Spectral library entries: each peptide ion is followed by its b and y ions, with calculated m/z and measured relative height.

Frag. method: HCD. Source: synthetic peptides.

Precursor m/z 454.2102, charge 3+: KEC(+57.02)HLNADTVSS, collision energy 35
106.050   100 "y1" | 193.082   48 "y2"
258.145   4 "b2" | 278.121   2 "b4 2+"
334.663   1 "b5 2+" | 391.684   18 "b6 2+"
418.175   2 "b3" | 427.203   14 "b7 2+"
484.716   42 "b8 2+" | 535.240   19 "b9 2+"
555.234   7 "b4" | 668.318   7 "b5"
782.361   2 "b6" | 853.398   3 "b7"
968.425   4 "b8" | 1069.473   3 "b9"

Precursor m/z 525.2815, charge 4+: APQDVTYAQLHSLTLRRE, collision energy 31
148.060   17 "y1" | 169.097   18 "b2"
297.156   5 "b3" | 337.701   1 "y5 2+"
337.861   11 "y8 3+" | 375.556   7 "y9 3+"
394.243   2 "y6 2+" | 412.183   6 "b4"
418.242   4 "y10 3+" | 437.759   27 "y7 2+"
441.921   19 "y11 3+" | 496.276   20 "y12 3+"
506.288   87 "y8 2+" | 511.251   9 "b5"
529.958   26 "y13 3+" | 562.830   70 "y9 2+"
562.981   6 "y14 3+" | 601.323   13 "y15 3+"
612.299   8 "b6" | 626.860   73 "y10 2+"
644.010   9 "y16 3+" | 662.378   100 "y11 2+"
676.360   11 "y17 3+" | 743.910   48 "y12 2+"
775.362   9 "b7" | 794.434   59 "y13 2+"
843.968   11 "y14 2+" | 846.399   4 "b8"
901.481   9 "y15 2+"

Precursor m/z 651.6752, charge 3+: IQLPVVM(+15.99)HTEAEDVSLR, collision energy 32
175.119   14 "y1" | 242.150   100 "b2"
355.234   8 "b3" | 375.235   6 "y3"
474.303   13 "y4" | 578.783   15 "y10 2+"
589.330   8 "y5" | 701.835   16 "y12 2+"
718.373   6 "y6" | 751.369   7 "y13 2+"
799.896   76 "y14 2+" | 833.411   4 "b15 2+"
856.438   17 "y15 2+" | 918.453   15 "y8"
1019.500   28 "y9" | 1156.559   28 "y10"
1303.595   9 "y11"

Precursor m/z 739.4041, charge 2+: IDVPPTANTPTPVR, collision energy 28
175.119   4 "y1" | 229.118   7 "b2"
274.187   1 "y2" | 328.187   3 "b3"
371.240   1 "y3" | 425.239   1 "b4"
527.288   5 "y10 2+" | 569.341   3 "y5"
575.814   100 "y11 2+" | 670.388   2 "y6"
784.431   3 "y7" | 855.468   3 "y8"
956.516   2 "y9" | 1053.569   14 "y10"
1150.621   13 "y11" | 1249.690   1 "y12"

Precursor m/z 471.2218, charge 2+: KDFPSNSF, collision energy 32
166.086   100 "y1" | 244.129   10 "b2"
253.118   34 "y2" | 391.198   33 "b3"
551.246   7 "y5" | 575.282   10 "b5"
689.325   20 "b6" | 776.357   13 "b7"

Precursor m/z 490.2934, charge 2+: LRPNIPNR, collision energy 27
175.119   25 "y1" | 270.192   37 "b2"
355.701   22 "y6 2+" | 386.215   9 "y3"
433.751   7 "y7 2+" | 481.288   27 "b4"
499.299   3 "y4" | 594.372   26 "b5"
613.342   3 "y5" | 710.394   100 "y6"
805.468   22 "b7"

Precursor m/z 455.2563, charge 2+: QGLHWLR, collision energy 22
175.119   33 "y1" | 186.087   10 "b2"
288.203   36 "y2" | 299.171   19 "b3"
306.174   47 "y4 2+" | 362.716   18 "y5 2+"
436.230   9 "b4" | 474.282   100 "y3"
611.341   60 "y4" | 724.425   15 "y5"
735.394   7 "b6" | 781.447   13 "y6"

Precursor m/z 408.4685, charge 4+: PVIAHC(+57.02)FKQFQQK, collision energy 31
147.113   25 "y1" | 197.128   41 "b2"
259.658   16 "b5 2+" | 275.171   16 "y2"
310.213   24 "b3" | 339.673   14 "b6 2+"
361.192   5 "b9 3+" | 371.855   3 "y8 3+"
381.250   20 "b4" | 403.230   10 "y3"
403.730   6 "y6 2+" | 413.207   6 "b7 2+"
417.541   17 "y9 3+" | 441.221   19 "y10 3+"
452.901   5 "b11 3+" | 477.255   19 "b8 2+"
477.264   19 "y7 2+" | 478.915   25 "y11 3+"
511.938   13 "y12 3+" | 518.309   7 "b5"
541.284   10 "b9 2+" | 550.298   32 "y4"
557.279   38 "y8 2+" | 625.809   36 "y9 2+"
661.327   100 "y10 2+" | 678.339   19 "b6"
678.357   19 "y5" | 717.869   16 "y11 2+"
806.452   9 "y6" | 825.408   6 "b7"
953.503   8 "b8" | 953.520   8 "y7"
1113.551   13 "y8"

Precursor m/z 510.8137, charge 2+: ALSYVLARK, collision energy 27
147.113   5 "y1" | 185.128   50 "b2"
272.160   21 "b3" | 293.705   3 "y5 2+"
303.214   4 "y2" | 374.251   17 "y3"
375.237   13 "y6 2+" | 418.753   100 "y7 2+"
435.224   4 "b4" | 437.761   2 "b8 2+"
475.295   24 "y8 2+" | 487.335   48 "y4"
534.292   6 "b5" | 586.404   48 "y5"
647.376   1 "b6" | 718.413   1 "b7"
749.467   28 "y6" | 836.499   88 "y7"
874.515   4 "b8" | 949.583   1 "y8"

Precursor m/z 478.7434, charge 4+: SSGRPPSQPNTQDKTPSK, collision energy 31
147.113   14 "y1" | 175.071   33 "b2"
243.127   7 "b5 2+" | 331.198   29 "y3"
372.528   24 "y10 3+" | 399.199   10 "b8 2+"
432.245   10 "y4" | 558.288   91 "y10 2+"
579.967   100 "y16 3+" | 608.978   55 "y17 3+"
669.331   12 "b7" | 675.367   17 "y6"
762.886   11 "y14 2+" | 797.390   13 "b8"
803.426   14 "y7" | 904.473   14 "y8"
1115.569   11 "y10"

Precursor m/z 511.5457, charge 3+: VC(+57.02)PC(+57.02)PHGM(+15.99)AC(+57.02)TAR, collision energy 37
175.119   17 "y1" | 246.156   8 "y2"
260.106   44 "b2" | 347.204   8 "y3"
460.197   100 "y8 2+" | 507.234   14 "y4"
508.724   65 "y9 2+" | 578.271   26 "y5"
588.739   16 "y10 2+" | 637.265   25 "y11 2+"
725.307   10 "y6" | 782.328   54 "y7"
919.387   13 "y8" | 1016.440   49 "y9"

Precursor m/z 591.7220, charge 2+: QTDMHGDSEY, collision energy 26
182.081   100 "y1" | 230.114   6 "b2"
311.124   4 "y2" | 345.140   2 "b3"
398.156   5 "y3" | 436.664   2 "b8 2+"
501.185   21 "b9 2+" | 570.204   3 "y5"
613.240   3 "b5" | 670.261   2 "b6"
707.263   6 "y6" | 785.288   5 "b7"
838.304   8 "y7" | 872.320   6 "b8"
953.331   17 "y8" | 1001.363   24 "b9"
1054.378   9 "y9"